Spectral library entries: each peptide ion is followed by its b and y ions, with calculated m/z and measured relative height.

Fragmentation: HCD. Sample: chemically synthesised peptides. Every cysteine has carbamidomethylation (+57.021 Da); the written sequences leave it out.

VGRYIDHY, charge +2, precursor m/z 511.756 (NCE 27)
- Masse 182.081 Int. 14 "y1"
- Masse 313.198 Int. 3 "b3"
- Masse 319.140 Int. 23 "y2"
- Masse 352.690 Int. 2 "b6^2"
- Masse 421.219 Int. 100 "b7^2"
- Masse 434.167 Int. 6 "y3"
- Masse 462.222 Int. 4 "y7^2"
- Masse 589.346 Int. 9 "b5"
- Masse 704.373 Int. 70 "b6"
- Masse 710.314 Int. 3 "y5"
- Masse 841.432 Int. 18 "b7"
- Masse 923.437 Int. 2 "y7"

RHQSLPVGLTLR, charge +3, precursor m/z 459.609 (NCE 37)
- Masse 147.587 Int. 3 "b2^2"
- Masse 175.119 Int. 26 "y1"
- Masse 211.617 Int. 27 "b3^2"
- Masse 255.133 Int. 41 "b4^2"
- Masse 288.203 Int. 6 "y2"
- Masse 294.167 Int. 23 "b2"
- Masse 311.675 Int. 8 "b5^2"
- Masse 360.201 Int. 3 "b6^2"
- Masse 378.242 Int. 5 "y7^2"
- Masse 389.251 Int. 11 "y3"
- Masse 422.226 Int. 11 "b3"
- Masse 438.246 Int. 2 "b8^2"
- Masse 502.335 Int. 7 "y4"
- Masse 509.258 Int. 52 "b4"
- Masse 542.330 Int. 5 "y10^2"
- Masse 559.356 Int. 100 "y5"
- Masse 622.342 Int. 51 "b5"
- Masse 658.425 Int. 45 "y6"
- Masse 755.477 Int. 84 "y7"
- Masse 868.561 Int. 1 "y8"
- Masse 875.485 Int. 2 "b8"
- Masse 955.594 Int. 2 "y9"

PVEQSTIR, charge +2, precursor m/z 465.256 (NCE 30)
- Masse 175.119 Int. 11 "y1"
- Masse 197.128 Int. 31 "b2"
- Masse 288.203 Int. 3 "y2"
- Masse 326.171 Int. 8 "b3"
- Masse 389.251 Int. 4 "y3"
- Masse 454.230 Int. 3 "b4"
- Masse 476.283 Int. 16 "y4"
- Masse 604.341 Int. 23 "y5"
- Masse 733.384 Int. 100 "y6"
- Masse 832.452 Int. 39 "y7"

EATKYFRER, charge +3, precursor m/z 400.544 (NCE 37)
- Masse 175.119 Int. 57 "y1"
- Masse 201.087 Int. 3 "b2"
- Masse 230.635 Int. 3 "y3^2"
- Masse 304.162 Int. 28 "y2"
- Masse 385.701 Int. 100 "y5^2"
- Masse 449.748 Int. 64 "y6^2"
- Masse 460.263 Int. 3 "y3"
- Masse 500.272 Int. 57 "y7^2"
- Masse 535.791 Int. 19 "y8^2"
- Masse 607.331 Int. 9 "y4"
- Masse 770.394 Int. 11 "y5"
- Masse 896.462 Int. 2 "b7"
- Masse 898.489 Int. 1 "y6"

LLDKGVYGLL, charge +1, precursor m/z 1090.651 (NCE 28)
- Masse 227.175 Int. 5 "b2"
- Masse 342.202 Int. 11 "b3"
- Masse 465.271 Int. 3 "y4"
- Masse 470.297 Int. 17 "b4"
- Masse 527.319 Int. 27 "b5"
- Masse 621.361 Int. 3 "y6"
- Masse 626.387 Int. 100 "b6"
- Masse 749.456 Int. 21 "y7"
- Masse 789.451 Int. 73 "b7"
- Masse 846.472 Int. 37 "b8"
- Masse 864.483 Int. 23 "y8"
- Masse 959.556 Int. 100 "b9"
- Masse 977.567 Int. 8 "y9"

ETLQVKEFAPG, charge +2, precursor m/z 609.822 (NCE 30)
- Masse 173.092 Int. 100 "y2"
- Masse 231.098 Int. 3 "b2"
- Masse 244.129 Int. 5 "y3"
- Masse 472.240 Int. 5 "b4"
- Masse 571.309 Int. 5 "b5"
- Masse 572.306 Int. 1 "b10^2"
- Masse 648.335 Int. 4 "y6"
- Masse 747.404 Int. 3 "y7"
- Masse 828.446 Int. 3 "b7"
- Masse 875.462 Int. 2 "y8"
- Masse 975.515 Int. 4 "b8"
- Masse 988.546 Int. 1 "y9"
- Masse 1046.552 Int. 12 "b9"

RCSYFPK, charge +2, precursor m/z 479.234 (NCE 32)
- Masse 147.113 Int. 16 "y1"
- Masse 244.166 Int. 69 "y2"
- Masse 391.234 Int. 3 "y3"
- Masse 404.171 Int. 9 "b3"
- Masse 567.234 Int. 50 "b4"
- Masse 714.303 Int. 100 "b5"
- Masse 801.360 Int. 1 "y6"

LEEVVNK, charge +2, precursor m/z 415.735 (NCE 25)
- Masse 243.134 Int. 45 "b2"
- Masse 261.156 Int. 23 "y2"
- Masse 360.224 Int. 18 "y3"
- Masse 372.177 Int. 7 "b3"
- Masse 459.293 Int. 16 "y4"
- Masse 471.245 Int. 4 "b4"
- Masse 570.313 Int. 11 "b5"
- Masse 588.335 Int. 100 "y5"
- Masse 717.378 Int. 58 "y6"